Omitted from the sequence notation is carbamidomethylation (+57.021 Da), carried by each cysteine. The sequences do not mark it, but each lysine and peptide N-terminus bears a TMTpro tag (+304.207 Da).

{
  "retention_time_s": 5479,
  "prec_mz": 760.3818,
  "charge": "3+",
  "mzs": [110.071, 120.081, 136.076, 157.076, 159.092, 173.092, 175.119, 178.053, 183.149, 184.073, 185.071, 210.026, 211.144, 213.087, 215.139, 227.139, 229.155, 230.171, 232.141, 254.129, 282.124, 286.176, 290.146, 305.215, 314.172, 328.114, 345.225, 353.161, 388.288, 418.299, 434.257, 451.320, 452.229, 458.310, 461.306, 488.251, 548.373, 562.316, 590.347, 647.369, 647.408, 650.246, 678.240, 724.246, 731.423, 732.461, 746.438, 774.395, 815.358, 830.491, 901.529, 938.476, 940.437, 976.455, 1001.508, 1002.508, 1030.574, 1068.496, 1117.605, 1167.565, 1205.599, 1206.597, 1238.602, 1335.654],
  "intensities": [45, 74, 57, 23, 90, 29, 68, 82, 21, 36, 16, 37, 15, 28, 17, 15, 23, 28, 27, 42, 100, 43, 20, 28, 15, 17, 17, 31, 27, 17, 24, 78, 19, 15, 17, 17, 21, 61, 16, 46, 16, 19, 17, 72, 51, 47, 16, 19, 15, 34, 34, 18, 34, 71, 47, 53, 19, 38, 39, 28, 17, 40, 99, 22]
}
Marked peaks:
ion	m/z
y1+	175.119
y2+	232.141
y3+	345.225
y4+	458.310
y6+	731.423
y7+	830.491
y8+	901.529
y9+	1030.574
y10+	1117.605
b1+	434.257
b2+	562.316
b4+	774.395
b6+	976.455
immonium W	159.092
cleaved tag	305.215
Best hit: EQPDSDWSEAVCLLIGR
Conf.: high, 99%
Other candidates: -
Matched intensity: 26%; Cleavages seen: 13 of 16; Species: Mus musculus

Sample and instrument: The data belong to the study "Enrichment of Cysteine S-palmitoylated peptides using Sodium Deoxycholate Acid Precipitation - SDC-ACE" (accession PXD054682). Species listed for the study: Acyrthosiphon pisum and Mus musculus. Experimental condition: material: tissue membrane protein fraction (pooled TMT mix of six tissues); tmt channels: kidney, heart, brain, liver, brown adipose tissue, white adipose tissue (2 replicates each), tissue mixture; extract: SDC-ACE enriched de-palmitoylated peptides; method: TMTpro labelling, high pH RP fractionation, Orbitrap Exploris 480, HCD; fraction: high pH fraction 05. The digest was prepared with trypsin. Fragmentation = HCD.